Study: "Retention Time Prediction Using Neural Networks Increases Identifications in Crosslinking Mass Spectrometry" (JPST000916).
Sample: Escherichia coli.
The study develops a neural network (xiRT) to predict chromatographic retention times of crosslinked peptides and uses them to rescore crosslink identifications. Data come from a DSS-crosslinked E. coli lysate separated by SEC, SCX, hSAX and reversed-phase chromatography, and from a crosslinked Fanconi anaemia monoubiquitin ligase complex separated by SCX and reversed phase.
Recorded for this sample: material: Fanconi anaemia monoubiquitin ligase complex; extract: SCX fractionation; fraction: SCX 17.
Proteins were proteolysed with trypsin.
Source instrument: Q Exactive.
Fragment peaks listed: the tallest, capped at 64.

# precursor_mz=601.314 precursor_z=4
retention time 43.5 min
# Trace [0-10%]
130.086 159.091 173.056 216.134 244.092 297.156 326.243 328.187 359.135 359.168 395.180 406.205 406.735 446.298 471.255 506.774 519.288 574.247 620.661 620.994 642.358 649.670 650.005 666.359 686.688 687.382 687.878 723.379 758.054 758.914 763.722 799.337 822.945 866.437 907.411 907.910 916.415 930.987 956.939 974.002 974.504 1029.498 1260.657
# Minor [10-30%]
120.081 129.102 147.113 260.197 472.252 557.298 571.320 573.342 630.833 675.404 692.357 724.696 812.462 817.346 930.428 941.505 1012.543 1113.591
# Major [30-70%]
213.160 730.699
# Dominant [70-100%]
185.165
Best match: LVDGASKDGWLFTAEHTQSVLK
Confidence: 99%
Runners-up: none in contention
PTMs: none; Formula: C108H168N28O34; Share of listed intensity explained: 70%; Bonds covered: 16 of 21; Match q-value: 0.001; From protein: Maltoporin (lamB, Q8X5W7); Protein positions: 229-250; Neutral mass: 2401.227 Da
Fragment ions:
imm F: 120.081
y(1)-18: 129.102
y(1)-17: 130.086
y(1): 147.113
imm W: 159.091
internal DG: 173.056
a(2): 185.165
b(2): 213.160
internal SK: 216.134
internal DGA: 244.092
y(2): 260.197
b(3): 328.187
internal DGW: 359.135
y(7)^2: 406.735
y(4): 446.298
y(8)^2: 471.255
y(9)^2: 506.774
y(10)^2: 557.298
y(16)^3: 620.661
y(16)^3 13C: 620.994
y(11)^2: 630.833
y(17)^3: 649.670
y(17)^3 13C: 650.005
y(6): 675.404
y(19)^3: 692.357
y(20)^3: 730.699
y(21)^3: 763.722
y(7): 812.462
y(15)^2: 866.437
y(8): 941.505
y(17)^2: 974.002
y(17)^2 13C: 974.504
y(9): 1012.543
b(10): 1029.498
y(10): 1113.591
y(11): 1260.657